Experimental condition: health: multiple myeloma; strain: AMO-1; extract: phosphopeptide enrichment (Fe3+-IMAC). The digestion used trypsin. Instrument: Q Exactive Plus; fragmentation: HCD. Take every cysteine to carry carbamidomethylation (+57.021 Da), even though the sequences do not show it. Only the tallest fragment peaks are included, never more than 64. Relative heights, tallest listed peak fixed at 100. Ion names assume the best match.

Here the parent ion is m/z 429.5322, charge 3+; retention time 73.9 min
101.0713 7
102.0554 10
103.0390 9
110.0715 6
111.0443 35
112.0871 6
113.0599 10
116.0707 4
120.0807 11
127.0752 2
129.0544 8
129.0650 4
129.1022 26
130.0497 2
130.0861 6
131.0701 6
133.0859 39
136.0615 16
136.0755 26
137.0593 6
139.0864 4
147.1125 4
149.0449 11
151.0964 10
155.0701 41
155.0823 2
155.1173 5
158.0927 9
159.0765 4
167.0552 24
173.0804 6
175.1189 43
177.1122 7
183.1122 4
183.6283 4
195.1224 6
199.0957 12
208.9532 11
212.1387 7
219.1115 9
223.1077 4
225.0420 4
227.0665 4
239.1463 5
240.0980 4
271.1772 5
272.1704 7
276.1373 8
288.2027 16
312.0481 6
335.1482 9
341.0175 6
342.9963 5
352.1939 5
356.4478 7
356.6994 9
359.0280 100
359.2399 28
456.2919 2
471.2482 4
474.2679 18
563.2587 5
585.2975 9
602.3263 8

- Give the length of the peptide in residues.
  The peptide has 10 residues.

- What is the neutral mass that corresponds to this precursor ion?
  A neutral mass of 1285.575 Da follows from (m/z − 1.00728) × 3.

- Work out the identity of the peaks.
  y1 +R 175.12
y2 +L 288.20
y3 +A 359.24
y4 +D 474.27
y5 +Q 602.33
b2 +M(+15.99)K 276.14
y1-NH3 158.09
y2-NH3 271.18
y5-NH3 585.30
b2-CH4SO 212.14
b3-H3PO4++ 173.08
Imm-Q 101.07
Imm-E 102.06
Imm-R-NH3 112.09

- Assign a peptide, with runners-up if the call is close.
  {"M(+15.99)KS(+79.97)LEQDALR": 0.99}

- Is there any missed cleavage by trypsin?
  1: after K2.